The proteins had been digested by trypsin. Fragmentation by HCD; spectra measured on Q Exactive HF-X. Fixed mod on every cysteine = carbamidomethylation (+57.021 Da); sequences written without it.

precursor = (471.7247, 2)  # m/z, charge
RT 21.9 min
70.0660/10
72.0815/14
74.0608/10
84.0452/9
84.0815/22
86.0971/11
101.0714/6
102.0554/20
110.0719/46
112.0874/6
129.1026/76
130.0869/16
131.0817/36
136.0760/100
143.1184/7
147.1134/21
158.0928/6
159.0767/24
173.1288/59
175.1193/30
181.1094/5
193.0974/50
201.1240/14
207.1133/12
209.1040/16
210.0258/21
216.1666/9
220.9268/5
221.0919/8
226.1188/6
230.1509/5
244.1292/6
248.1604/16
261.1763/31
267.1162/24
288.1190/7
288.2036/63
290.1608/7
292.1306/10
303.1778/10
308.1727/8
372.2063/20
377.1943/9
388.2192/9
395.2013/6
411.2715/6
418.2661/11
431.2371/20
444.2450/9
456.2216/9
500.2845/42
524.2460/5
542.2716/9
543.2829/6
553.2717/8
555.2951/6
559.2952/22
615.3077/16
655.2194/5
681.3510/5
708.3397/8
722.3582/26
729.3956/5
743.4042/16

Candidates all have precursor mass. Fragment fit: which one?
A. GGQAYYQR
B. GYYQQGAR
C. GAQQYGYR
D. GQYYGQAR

B fits best.

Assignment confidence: secure
Peak identities: 84.0452: imm Q-NH3, 101.0714: imm Q, 112.0874: imm R-NH3, 136.0760: imm Y, 158.0928: y(1)-NH3, 175.1193: y(1), 193.0974: a(2), 221.0919: b(2), 303.1778: y(3), 431.2371: y(4), 542.2716: y(5)-NH3, 559.2952: y(5), 722.3582: y(6)